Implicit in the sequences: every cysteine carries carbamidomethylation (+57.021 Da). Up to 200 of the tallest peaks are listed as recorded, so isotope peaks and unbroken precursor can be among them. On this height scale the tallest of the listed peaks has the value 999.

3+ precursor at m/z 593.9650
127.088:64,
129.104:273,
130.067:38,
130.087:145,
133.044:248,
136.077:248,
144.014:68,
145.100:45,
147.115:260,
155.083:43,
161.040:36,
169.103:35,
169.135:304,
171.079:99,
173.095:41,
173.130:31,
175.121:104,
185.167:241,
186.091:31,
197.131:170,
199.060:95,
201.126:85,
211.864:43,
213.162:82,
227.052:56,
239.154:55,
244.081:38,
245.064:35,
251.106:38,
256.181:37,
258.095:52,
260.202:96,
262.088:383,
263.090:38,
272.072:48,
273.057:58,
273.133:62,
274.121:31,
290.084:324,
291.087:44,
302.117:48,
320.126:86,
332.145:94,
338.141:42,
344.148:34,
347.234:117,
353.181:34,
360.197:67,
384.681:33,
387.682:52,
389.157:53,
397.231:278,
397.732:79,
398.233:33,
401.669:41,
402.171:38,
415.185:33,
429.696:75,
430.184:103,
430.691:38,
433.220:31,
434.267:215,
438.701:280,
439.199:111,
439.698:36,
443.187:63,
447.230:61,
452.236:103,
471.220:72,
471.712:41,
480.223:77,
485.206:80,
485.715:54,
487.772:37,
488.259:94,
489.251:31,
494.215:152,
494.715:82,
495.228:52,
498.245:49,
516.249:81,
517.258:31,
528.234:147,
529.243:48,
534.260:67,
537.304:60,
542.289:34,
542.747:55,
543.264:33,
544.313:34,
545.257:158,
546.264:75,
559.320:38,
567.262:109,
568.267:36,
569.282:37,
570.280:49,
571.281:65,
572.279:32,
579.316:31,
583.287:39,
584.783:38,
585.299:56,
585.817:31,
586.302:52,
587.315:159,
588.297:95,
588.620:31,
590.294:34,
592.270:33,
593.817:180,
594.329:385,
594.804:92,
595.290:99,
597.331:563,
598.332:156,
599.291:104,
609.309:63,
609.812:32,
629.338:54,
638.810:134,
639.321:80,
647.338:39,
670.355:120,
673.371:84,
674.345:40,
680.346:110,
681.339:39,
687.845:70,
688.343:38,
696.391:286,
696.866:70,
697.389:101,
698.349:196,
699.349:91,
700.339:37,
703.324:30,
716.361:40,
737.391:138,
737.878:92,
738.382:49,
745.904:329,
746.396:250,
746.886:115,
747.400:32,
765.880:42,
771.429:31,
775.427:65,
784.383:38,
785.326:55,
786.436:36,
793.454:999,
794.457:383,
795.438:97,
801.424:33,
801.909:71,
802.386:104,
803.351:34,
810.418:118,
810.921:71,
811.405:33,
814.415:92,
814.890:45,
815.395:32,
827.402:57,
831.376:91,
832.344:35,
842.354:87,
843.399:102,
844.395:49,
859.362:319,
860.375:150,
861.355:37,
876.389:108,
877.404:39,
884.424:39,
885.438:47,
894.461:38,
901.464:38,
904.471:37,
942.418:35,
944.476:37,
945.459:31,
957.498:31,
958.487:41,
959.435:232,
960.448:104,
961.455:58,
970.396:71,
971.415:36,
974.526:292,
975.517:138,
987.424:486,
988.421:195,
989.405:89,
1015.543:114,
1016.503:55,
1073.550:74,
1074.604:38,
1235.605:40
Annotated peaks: 793.454 is y7, 597.331 is y5, 987.424 is b8, 262.088 is a2, 794.457 is y7+i, 745.904 is y13²⁺, 290.084 is b2, 859.362 is b7, 169.135 is internal PV-CO, 696.391 is y6, 397.231 is y7²⁺, 129.104 is y1-H2O, 147.115 is y1, 133.044 is a1, 136.077 is Y immonium, 959.435 is a8, 434.267 is y4, 988.421 is b8+i, 197.131 is internal PV, 545.257 is b4, 598.332 is y5+i, 494.215 is b8²⁺, 528.234 is b4-NH3, 130.087 is y1-NH3, 737.391 is y13-NH3²⁺, 810.418 is y14²⁺, 347.234 is y3, 430.184 is b7²⁺, 697.389 is y6+i, 260.202 is y2, 488.259 is internal QPVY, 320.126 is internal YSS-H2O, 201.126 is internal SL, 494.715 is b8²⁺+i, 485.206 is b8-H2O²⁺, 397.732 is y7²⁺+i, 546.264 is b4+i, 471.220 is internal RPCG, 810.921 is y14²⁺+i, 970.396 is b8-NH3, 801.909 is y14-NH3²⁺, 687.845 is y12-NH3²⁺, 534.260 is internal PVYSS, 360.197 is internal PVY, 609.309 is y11-H2O²⁺, 273.133 is b4²⁺, 447.230 is internal PVYS, 542.747 is b9²⁺, 785.326 is b6-NH3, 389.157 is b3, 258.095 is internal PC, 272.072 is b2-H2O, 291.087 is b2+i, 338.141 is internal YSS, 401.669 is b6²⁺, 263.090 is a2+i, 251.106 is internal YS, 688.343 is y12-NH3²⁺+i, 402.171 is b6²⁺+i, 256.181 is internal VR, 398.233 is y7²⁺+2i, 801.424 is y14-H2O²⁺, 592.270 is b10²⁺, 609.812 is y11-H2O²⁺+i, 173.130 is internal SL-CO, 517.258 is a4, 186.091 is internal GQ, 579.316 is y5-H2O
First choice: CEVRPCGQPVYSSLK (very high, 99%)
Chemical formula: C75H122N22O24S2
Calculated monoisotopic mass: 1778.8444 Da
Precursor error: +16.2 ppm
Bonds covered: 13 of 14
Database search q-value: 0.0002
Protein match: CCN family member 1 (CCN1, O00622)
Protein's organism: Homo sapiens
Observed mass: 1778.873 Da
Cleavage: one end was not made by the enzyme
Order taken from the database: P5-C6

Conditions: The sample analysed here came from Homo sapiens. Experimental condition: strain: HK-2; material: cells. Digest: trypsin. Peptides were fragmented with HCD and the spectra were recorded on Q Exactive.